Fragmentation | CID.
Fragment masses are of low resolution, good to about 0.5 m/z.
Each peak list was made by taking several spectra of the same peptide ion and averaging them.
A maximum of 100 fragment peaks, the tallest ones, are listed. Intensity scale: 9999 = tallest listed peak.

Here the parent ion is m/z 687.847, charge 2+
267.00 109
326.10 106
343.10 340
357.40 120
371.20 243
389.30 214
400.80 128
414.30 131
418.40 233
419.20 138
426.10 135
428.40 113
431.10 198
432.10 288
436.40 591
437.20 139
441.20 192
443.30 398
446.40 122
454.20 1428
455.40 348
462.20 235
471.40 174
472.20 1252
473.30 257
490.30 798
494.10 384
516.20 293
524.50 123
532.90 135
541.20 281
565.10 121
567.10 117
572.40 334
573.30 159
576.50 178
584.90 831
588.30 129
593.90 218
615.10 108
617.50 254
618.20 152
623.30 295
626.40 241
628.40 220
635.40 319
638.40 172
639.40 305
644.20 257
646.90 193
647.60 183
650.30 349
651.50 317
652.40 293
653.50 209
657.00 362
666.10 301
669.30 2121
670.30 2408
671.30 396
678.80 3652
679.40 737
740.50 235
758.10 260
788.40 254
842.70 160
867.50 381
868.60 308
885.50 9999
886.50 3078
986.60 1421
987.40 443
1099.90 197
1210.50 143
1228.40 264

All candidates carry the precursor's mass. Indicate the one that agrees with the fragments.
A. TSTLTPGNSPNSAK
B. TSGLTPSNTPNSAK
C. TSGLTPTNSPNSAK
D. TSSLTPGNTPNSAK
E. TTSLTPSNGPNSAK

Which one? D, TSSLTPGNTPNSAK.

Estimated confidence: 0.99
Matched peaks: 516.20 [y5]; 617.50 [y6 +T]; 788.40 [y8 +GN]; 885.50 [y9 +P]; 443.30 [y9++]; 986.60 [y10 +T]; 593.90 [y12++ +SL]; 389.30 [b4]; 490.30 [b5 +T]; 644.20 [b7 +PG]; 867.50 [y9-H2O]; 584.90 [y12-H2O++]; 371.20 [b4-H2O]; 472.20 [b5-H2O]; 626.40 [b7-H2O]; 740.50 [b8-H2O]; 462.20 [a5]; 678.80 [precursor-H2O++]; 473.30 [b5-H2O isotope]; 886.50 [y9 isotope]; 987.40 [y10 isotope]